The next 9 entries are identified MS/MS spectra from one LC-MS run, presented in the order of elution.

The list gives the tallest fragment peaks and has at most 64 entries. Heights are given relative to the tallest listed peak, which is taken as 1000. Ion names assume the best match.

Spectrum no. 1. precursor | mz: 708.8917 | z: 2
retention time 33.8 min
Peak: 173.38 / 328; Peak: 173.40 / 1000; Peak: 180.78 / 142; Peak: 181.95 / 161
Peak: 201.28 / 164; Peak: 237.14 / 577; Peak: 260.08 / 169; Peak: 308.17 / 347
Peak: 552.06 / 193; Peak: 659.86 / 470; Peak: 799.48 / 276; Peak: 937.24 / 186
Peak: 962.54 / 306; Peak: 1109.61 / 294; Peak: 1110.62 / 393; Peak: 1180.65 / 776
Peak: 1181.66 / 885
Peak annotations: 799.48: y(8), 962.54: y(9) +Y, 1109.61: y(10) +F, 1180.65: y(11) +A, 237.14: b(2) +VH, 308.17: b(3) +A, 1110.62: y(10) M+1, 1181.66: y(11) M+1
Candidate peptides:
- VHAFYGNAVVLAR	90%
Share of listed intensity explained: 58%; Neutral mass: 1415.769 Da

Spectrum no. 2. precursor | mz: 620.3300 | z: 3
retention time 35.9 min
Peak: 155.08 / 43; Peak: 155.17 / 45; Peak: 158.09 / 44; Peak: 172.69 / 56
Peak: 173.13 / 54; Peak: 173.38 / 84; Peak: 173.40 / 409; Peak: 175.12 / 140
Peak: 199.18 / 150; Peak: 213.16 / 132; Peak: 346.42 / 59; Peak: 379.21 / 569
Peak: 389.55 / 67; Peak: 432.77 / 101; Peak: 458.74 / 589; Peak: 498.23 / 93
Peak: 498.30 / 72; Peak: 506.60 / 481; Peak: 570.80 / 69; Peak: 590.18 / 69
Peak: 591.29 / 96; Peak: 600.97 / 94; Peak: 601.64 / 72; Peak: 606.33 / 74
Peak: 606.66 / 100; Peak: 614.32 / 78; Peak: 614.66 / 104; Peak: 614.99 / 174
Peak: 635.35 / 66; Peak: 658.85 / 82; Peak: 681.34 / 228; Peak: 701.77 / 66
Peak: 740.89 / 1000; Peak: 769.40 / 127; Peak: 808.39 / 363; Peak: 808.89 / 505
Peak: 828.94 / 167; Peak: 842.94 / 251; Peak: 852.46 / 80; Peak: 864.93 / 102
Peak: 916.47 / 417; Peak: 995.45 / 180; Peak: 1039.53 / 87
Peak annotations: 175.12: y(1) +R, 379.21: y(3) +GF, 591.29: y(5) +PD, 995.45: y(8) +PC[Carbamidomethyl]F, 498.23: y(8)++, 681.34: y(11)++ +PLR, 506.60: y(12)+++ +R, 498.30: b(4), 432.77: b(7)++ +PLR, 740.89: b(12)++, 769.40: b(13)++ +G, 842.94: b(14)++ +F, 158.09: y(1)-NH3, 808.39: y(13)-NH3++, 864.93: y(14)-NH3++, 199.18: a(2), 614.32: parent-H2O+++, 614.66: parent-NH3+++, 614.99: parent-NH3+++ M+1, 808.89: y(13)-NH3++ M+1
Candidate peptides:
- LIDRPLRPC[Carbamidomethyl]FPDGFR	90%
Share of listed intensity explained: 62%; Neutral mass: 1857.968 Da

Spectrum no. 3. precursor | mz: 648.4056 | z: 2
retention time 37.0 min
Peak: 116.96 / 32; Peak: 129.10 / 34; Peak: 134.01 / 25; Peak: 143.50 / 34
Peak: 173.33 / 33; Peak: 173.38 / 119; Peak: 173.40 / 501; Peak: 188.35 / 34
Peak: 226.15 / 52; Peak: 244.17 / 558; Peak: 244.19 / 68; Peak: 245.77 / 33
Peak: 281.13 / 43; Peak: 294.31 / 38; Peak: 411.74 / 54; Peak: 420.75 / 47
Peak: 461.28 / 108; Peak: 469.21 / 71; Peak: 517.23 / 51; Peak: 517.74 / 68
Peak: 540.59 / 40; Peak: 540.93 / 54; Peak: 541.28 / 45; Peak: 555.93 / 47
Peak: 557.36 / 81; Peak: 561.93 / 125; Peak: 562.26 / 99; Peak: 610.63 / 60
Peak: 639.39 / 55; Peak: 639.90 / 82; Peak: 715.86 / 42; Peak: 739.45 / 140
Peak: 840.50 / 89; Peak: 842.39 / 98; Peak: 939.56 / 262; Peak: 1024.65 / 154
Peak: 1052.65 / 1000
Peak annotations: 244.17: y(2) +PK, 557.36: y(5) +TVL, 739.45: b(7), 840.50: b(8) +T, 420.75: b(8)++, 939.56: b(9) +V, 1052.65: b(10) +L, 129.10: y(1)-H2O, 226.15: y(2)-H2O, 411.74: b(8)-H2O++, 461.28: b(9)-H2O++, 1024.65: a(10)
Candidate peptides:
- RALAIVDTVLPK	90%
Share of listed intensity explained: 58%; Neutral mass: 1294.797 Da

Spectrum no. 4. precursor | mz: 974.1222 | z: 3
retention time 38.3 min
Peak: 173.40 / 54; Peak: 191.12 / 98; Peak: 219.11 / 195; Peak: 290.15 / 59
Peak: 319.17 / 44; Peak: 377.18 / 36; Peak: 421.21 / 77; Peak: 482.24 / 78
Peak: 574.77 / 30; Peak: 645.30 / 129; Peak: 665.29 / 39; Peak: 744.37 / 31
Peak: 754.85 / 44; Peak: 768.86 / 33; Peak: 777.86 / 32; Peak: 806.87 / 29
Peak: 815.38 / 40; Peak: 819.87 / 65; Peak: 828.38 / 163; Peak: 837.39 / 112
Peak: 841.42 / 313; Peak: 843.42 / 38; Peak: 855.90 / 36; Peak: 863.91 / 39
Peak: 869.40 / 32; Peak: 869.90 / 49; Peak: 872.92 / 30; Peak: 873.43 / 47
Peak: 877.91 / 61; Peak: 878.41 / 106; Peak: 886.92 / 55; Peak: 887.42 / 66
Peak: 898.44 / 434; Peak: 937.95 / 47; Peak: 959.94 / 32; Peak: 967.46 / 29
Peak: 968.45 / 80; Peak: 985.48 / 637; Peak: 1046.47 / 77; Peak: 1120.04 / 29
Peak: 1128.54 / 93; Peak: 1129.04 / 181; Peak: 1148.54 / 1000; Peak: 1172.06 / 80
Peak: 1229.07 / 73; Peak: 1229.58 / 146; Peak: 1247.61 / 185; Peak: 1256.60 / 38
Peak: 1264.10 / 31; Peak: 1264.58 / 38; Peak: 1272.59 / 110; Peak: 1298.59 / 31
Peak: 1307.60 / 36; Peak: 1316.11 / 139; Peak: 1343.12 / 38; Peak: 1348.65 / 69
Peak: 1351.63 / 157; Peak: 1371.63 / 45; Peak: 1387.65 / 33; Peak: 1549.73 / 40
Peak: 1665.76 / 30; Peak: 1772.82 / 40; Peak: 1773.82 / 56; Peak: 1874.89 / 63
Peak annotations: 319.17: y(3) +SGR, 482.24: y(4) +Y, 645.30: y(5) +Y, 744.37: y(6) +V, 841.42: y(7) +P, 421.21: y(7)++, 898.44: y(8) +G, 985.48: y(9) +S, 1148.54: y(10) +Y, 574.77: y(10)++, 1247.61: y(11) +V, 1348.65: y(12) +T, 1549.73: y(14) +SN, 1874.89: y(17) +PLD, 937.95: y(17)++, 1128.54: y(20)++ +PFH, 1172.06: y(21)++ +S, 1229.07: y(22)++ +N, 1272.59: y(23)++ +S, 1316.11: y(24)++ +S, 1351.63: y(25)++ +A, 219.11: b(2) +FA, 290.15: b(3) +A, 377.18: b(4) +S, 665.29: b(7) +SNS, 1046.47: b(10) +PFH, 1256.60: b(12) +PL, 1371.63: b(13) +D, 837.39: b(16)++ +SNT, 1772.82: b(17) +V, 886.92: b(17)++, 968.45: b(18)++ +Y, 967.46: y(9)-H2O, 1307.60: y(24)-NH3++, 1343.12: y(25)-NH3++, 828.38: b(16)-H2O++, 877.91: b(17)-H2O++, 878.41: b(17)-NH3++, 959.94: b(18)-NH3++, 191.12: a(2), 887.42: b(17)++ M+1, 1129.04: y(20)++ M+1, 1229.58: y(22)++ M+1, 1773.82: b(17) M+1
Candidate peptides:
- FAASSNSPFHPLDSNTVYSGPVYYSGR	99%
Share of listed intensity explained: 88%; Neutral mass: 2919.345 Da

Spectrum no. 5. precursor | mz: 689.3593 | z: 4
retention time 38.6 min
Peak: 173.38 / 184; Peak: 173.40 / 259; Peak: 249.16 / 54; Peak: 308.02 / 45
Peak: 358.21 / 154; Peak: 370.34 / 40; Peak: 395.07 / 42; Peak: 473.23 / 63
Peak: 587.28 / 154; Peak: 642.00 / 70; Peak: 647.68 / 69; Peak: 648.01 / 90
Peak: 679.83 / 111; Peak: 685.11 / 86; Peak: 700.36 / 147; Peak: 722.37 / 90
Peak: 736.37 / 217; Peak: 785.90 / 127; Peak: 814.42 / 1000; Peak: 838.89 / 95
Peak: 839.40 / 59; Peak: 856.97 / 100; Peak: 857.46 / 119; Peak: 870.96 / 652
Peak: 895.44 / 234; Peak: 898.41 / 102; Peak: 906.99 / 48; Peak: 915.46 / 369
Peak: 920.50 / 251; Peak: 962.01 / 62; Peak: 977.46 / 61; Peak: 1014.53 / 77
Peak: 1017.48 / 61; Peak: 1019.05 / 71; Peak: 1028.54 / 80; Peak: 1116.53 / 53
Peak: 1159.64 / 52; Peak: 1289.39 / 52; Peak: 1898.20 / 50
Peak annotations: 358.21: y(3) +PNK, 473.23: y(4) +D, 587.28: y(5) +N, 700.36: y(6) +I, 814.42: y(7) +N, 915.46: y(8) +T, 1014.53: y(9) +V, 679.83: b(14)++, 736.37: b(15)++ +I, 785.90: b(16)++ +V, 870.96: b(18)++ +GL, 920.50: b(19)++ +V, 647.68: b(20)+++ +T, 962.01: b(20)-H2O++, 1019.05: b(21)-H2O++, 685.11: parent-NH3++++
Candidate peptides:
- GSENHGSVVSHPGLIVGLVTNINDPNK	90%
Share of listed intensity explained: 64%; Neutral mass: 2753.408 Da

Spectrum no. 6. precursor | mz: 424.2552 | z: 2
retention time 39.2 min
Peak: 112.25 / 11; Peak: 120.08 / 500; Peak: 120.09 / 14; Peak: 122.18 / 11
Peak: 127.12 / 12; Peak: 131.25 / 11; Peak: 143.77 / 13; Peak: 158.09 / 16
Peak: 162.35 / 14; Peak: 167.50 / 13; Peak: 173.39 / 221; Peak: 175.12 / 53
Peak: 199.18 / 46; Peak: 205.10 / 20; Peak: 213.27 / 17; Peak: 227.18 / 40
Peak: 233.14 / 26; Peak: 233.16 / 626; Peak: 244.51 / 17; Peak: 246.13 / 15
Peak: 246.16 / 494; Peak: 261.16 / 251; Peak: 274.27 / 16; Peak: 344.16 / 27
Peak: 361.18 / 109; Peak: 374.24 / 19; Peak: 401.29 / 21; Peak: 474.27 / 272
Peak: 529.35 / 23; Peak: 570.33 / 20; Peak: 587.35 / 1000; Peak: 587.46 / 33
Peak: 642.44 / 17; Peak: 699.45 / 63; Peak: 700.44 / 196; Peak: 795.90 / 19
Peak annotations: 175.12: y(1) +R, 246.16: y(2) +A, 361.18: y(3) +D, 474.27: y(4) +L, 587.35: y(5) +L, 700.44: y(6) +L, 261.16: b(2) +FL, 374.24: b(3) +L, 158.09: y(1)-NH3, 344.16: y(3)-NH3, 570.33: y(5)-NH3, 233.16: a(2), 199.18: LL-CO internal, 227.18: LL internal, 120.08: imm F
Candidate peptides:
- FLLLDAR	99%
Share of listed intensity explained: 86%; Neutral mass: 846.496 Da

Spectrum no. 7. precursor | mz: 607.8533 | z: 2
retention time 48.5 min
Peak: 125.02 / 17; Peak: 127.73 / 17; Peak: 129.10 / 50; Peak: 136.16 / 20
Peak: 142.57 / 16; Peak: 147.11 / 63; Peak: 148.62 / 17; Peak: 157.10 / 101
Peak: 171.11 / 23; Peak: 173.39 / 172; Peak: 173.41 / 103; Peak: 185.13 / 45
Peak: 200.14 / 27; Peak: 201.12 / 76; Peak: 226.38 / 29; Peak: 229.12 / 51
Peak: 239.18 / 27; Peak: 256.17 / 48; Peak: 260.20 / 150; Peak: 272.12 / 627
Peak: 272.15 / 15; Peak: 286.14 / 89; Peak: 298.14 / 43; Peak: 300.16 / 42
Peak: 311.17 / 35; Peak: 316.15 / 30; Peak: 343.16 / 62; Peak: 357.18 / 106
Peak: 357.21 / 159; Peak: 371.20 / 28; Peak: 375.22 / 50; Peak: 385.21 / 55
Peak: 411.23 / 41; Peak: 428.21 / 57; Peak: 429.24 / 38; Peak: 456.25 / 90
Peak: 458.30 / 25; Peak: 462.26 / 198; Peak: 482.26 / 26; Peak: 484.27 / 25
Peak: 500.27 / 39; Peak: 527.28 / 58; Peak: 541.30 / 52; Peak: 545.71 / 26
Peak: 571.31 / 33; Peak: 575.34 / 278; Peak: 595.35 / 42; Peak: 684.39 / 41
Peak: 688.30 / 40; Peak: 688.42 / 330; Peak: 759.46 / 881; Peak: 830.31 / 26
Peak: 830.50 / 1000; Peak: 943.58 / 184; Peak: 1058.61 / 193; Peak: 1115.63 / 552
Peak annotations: 147.11: y(1) +K, 260.20: y(2) +L, 375.22: y(3) +D, 462.26: y(4) +S, 575.34: y(5) +L, 688.42: y(6) +L, 759.46: y(7) +A, 830.50: y(8) +A, 943.58: y(9) +L, 1058.61: y(10) +D, 1115.63: y(11) +G, 157.10: b(2) +VG, 272.12: b(3) +D, 385.21: b(4) +L, 456.25: b(5) +A, 527.28: b(6) +A, 357.21: y(3)-H2O, 129.10: a(2), 185.13: LA internal, 201.12: LS internal, 229.12: DL internal, 256.17: LAA internal, 286.14: GDL internal, 298.14: LSD-H2O internal, 300.16: DLA internal, 316.15: LSD internal, 357.18: GDLA internal, 429.24: LLSD internal
Candidate peptides:
- VGDLAALLSDLK	99%
Share of listed intensity explained: 84%; Neutral mass: 1213.692 Da

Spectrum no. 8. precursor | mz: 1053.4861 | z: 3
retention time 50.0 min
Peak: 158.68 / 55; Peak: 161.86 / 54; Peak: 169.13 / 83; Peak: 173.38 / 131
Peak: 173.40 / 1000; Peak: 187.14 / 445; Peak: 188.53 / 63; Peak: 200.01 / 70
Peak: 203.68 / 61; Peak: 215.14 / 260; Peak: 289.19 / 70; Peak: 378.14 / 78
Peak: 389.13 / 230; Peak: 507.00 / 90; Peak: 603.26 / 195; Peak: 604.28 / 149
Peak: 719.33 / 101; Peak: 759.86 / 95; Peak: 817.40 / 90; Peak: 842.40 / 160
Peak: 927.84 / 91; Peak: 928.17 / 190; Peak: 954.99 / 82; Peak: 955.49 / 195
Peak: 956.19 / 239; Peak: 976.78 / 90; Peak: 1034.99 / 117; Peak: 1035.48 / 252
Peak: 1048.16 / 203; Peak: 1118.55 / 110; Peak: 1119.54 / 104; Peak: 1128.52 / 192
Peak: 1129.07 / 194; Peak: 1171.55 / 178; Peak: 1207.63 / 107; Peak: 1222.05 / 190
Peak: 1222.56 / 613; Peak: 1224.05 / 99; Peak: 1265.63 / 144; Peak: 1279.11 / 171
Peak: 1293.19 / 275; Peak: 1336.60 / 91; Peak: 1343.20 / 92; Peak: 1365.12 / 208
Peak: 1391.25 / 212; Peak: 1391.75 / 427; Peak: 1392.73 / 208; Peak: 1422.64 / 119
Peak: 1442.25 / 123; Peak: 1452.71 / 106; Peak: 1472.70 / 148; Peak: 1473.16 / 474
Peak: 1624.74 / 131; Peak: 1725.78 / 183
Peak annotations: 289.19: y(3) +AAK, 842.40: y(8), 955.49: y(9) +L, 1118.55: y(10) +Y, 1265.63: y(11) +F, 1034.99: y(18)++, 1171.55: y(20)++ +SW, 1222.05: y(21)++ +T, 215.14: b(2) +TI, 603.26: b(6), 817.40: b(8) +IT, 187.14: a(2), 389.13: TDGD internal
Candidate peptides:
- TITDGDITSWC[Carbamidomethyl]ALTGDWFYLHTDAEAAK	90%
Share of listed intensity explained: 24%; Neutral mass: 3157.436 Da

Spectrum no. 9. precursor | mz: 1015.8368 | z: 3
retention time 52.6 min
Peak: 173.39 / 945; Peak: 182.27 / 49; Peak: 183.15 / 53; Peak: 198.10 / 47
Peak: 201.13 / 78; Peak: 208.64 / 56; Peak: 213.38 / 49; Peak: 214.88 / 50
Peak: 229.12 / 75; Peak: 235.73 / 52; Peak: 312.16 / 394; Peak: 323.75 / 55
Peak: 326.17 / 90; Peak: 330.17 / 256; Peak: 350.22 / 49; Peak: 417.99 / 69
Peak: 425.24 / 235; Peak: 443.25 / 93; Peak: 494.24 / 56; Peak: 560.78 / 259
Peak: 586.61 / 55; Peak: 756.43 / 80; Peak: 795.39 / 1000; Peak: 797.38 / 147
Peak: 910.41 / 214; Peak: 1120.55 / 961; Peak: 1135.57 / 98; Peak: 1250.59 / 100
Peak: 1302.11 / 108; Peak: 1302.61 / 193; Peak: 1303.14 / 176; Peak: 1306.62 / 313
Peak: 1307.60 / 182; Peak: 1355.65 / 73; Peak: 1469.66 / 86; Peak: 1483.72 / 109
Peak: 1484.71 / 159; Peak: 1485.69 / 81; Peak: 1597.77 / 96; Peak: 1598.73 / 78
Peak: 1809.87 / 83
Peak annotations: 494.24: y(4), 795.39: y(7) +PGF, 910.41: y(8) +D, 1120.55: y(10) +PI, 560.78: y(10)++, 1306.62: y(12) +GE, 1469.66: y(13) +Y, 229.12: b(2) +DL, 330.17: b(3) +T, 443.25: b(4) +L, 312.16: b(3)-H2O, 425.24: b(4)-H2O, 201.13: a(2), 326.17: PID internal
Candidate peptides:
- DLTLPAPTLLYSYGAYGEPIDPGFSTMR	90%
Share of listed intensity explained: 56%; Neutral mass: 3044.489 Da

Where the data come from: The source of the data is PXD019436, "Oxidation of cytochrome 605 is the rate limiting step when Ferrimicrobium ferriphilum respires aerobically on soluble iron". Taxon: Ferrimicrobium acidiphilum DSM 19497. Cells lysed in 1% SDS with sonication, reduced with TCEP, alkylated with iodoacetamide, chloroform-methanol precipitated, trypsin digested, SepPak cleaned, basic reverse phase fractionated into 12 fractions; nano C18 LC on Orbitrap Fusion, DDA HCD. Sample details: run type: fraction series; strain: DSM 19497; material: cells; fraction: basic reverse phase fraction 02. The protein sample was treated with trypsin for digestion. Spectra were acquired by HCD fragmentation; the instrument was Orbitrap Fusion.